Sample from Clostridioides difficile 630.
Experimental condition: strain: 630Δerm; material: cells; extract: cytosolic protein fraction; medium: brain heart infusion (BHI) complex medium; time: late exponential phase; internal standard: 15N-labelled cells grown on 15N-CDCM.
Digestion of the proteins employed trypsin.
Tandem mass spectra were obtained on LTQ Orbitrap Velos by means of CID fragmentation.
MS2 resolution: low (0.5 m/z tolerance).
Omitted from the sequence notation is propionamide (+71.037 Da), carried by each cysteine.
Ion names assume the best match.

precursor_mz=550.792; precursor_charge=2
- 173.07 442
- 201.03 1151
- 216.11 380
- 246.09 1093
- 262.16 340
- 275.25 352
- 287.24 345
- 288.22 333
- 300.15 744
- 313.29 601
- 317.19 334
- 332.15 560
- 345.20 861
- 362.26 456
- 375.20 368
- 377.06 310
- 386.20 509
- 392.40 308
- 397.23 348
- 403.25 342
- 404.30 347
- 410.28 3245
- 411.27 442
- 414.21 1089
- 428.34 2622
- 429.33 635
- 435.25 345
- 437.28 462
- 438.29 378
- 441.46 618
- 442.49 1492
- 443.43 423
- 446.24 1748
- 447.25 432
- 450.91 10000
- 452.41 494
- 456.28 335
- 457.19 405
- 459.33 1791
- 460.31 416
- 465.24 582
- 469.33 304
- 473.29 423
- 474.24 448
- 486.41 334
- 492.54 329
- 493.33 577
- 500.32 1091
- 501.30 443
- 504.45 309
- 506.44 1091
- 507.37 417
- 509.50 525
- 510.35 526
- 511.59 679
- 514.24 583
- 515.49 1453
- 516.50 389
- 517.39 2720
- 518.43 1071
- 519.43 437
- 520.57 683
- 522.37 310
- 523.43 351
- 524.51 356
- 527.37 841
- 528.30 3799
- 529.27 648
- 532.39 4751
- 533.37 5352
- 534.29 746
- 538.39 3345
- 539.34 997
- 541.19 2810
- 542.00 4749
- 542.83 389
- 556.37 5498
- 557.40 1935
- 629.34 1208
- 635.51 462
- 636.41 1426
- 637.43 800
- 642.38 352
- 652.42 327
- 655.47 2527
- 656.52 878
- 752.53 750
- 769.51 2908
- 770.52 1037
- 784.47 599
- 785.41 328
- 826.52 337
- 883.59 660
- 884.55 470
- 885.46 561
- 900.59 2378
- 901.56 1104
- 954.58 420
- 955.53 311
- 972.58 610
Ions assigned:
y2 +KK: 275.25
y3 +S: 362.26
y4 +P: 459.33
y5 +P: 556.37
y6 +V: 655.47
y7 +N: 769.51
y8 +M: 900.59
y8^2+: 450.91
y9^2+ +E: 515.49
b2 +AE: 201.03
b3 +M: 332.15
b4 +N: 446.24
b6 +VP: 642.38
b8 +PS: 826.52
b9 +K: 954.58
y3-17: 345.20
y9-18^2+: 506.44
b4-18: 428.34
b5-18: 527.37
b5-17: 528.30
a2: 173.07
precursor-18^2+: 542.00
b4 iso1: 447.25
y4 iso1: 460.31
b5-17 iso1: 529.27
y5 iso1: 557.40
y6 iso1: 656.52
y7 iso1: 770.52
y8 iso1: 901.56
b9 iso1: 955.53
Putative peptide: AEMNVPPSKK
Confidence in the match: high
Mods: none; Molecular formula: C47H81N13O15S; Source protein: Valine--tRNA ligase (valS, Q180A1); Organism: Clostridioides difficile; Observed mass: 1099.569 Da; Residues the ladder does not order: none